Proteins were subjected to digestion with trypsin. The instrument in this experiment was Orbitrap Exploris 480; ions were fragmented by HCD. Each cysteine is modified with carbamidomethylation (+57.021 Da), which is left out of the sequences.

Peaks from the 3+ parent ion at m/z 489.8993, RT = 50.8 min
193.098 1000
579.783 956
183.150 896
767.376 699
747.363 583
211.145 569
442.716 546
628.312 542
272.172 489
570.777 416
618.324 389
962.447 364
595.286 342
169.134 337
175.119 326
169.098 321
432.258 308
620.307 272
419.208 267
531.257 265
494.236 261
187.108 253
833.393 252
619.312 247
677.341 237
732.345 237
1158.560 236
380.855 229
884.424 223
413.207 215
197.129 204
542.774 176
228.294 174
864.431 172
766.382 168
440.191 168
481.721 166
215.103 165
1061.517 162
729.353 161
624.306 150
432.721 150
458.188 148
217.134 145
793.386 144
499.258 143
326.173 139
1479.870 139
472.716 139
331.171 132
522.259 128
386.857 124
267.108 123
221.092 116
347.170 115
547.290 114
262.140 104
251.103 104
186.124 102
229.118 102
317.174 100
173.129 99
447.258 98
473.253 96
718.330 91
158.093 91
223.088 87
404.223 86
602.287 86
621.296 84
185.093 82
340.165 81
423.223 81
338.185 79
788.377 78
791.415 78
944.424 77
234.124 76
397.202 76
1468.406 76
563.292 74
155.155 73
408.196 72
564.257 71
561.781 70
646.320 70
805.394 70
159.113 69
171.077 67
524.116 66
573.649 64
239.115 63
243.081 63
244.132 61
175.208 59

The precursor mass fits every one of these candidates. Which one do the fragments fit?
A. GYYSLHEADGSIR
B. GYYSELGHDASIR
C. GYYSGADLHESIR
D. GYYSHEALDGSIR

A = GYYSLHEADGSIR.

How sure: high, 99%
Ion assignments: y1 +R = 175.119, y4 +GSI = 432.258, y5 +D = 547.290, y6 +A = 618.324, y7 +E = 747.363, y8 +H = 884.424, y8(2+) = 442.716, y9(2+) +L = 499.258, y10(2+) +S = 542.774, y11(2+) +Y = 624.306, b2 +GY = 221.092, y1-NH3 = 158.093, y7-H2O = 729.353, a2 = 193.098, internal SLH = 338.185